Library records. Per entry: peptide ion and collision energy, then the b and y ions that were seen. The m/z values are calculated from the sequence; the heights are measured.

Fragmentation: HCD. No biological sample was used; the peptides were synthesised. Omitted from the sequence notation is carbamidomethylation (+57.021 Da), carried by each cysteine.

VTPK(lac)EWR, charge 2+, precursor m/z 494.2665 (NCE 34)
[175.12]=22 y1
[201.12]=17 b2
[298.18]=6 b3
[345.68]=1 y4++
[361.20]=18 y2
[394.21]=77 y5++
[444.73]=4 y6++
[490.24]=15 y3
[690.36]=25 y4
[787.41]=100 y5
[888.46]=3 y6

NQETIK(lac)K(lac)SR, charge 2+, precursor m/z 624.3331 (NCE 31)
[175.12]=39 y1
[243.11]=80 b2
[262.15]=35 y2
[331.70]=8 y4++
[372.15]=26 b3
[388.24]=3 y5++
[438.76]=1 y6++
[462.27]=45 y3
[473.20]=13 b4
[567.31]=1 y8++
[586.28]=6 b5
[662.38]=83 y4
[775.47]=32 y5
[876.51]=66 y6
[1005.56]=100 y7

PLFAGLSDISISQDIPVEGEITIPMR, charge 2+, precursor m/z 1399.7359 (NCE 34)
[175.12]=57 y1
[211.14]=25 b2
[358.21]=17 b3
[403.21]=57 y3
[429.25]=21 b4
[516.30]=20 y4
[801.41]=41 b8
[914.50]=40 b9
[916.49]=44 y8
[1241.66]=100 y11
[1354.74]=45 y12
[1684.86]=41 y15
[1884.97]=25 y17

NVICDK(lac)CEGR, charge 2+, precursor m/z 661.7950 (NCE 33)
[175.12]=21 y1
[214.12]=100 b2
[232.14]=21 y2
[327.20]=22 b3
[361.18]=8 y3
[401.69]=2 b6++
[546.23]=2 b8++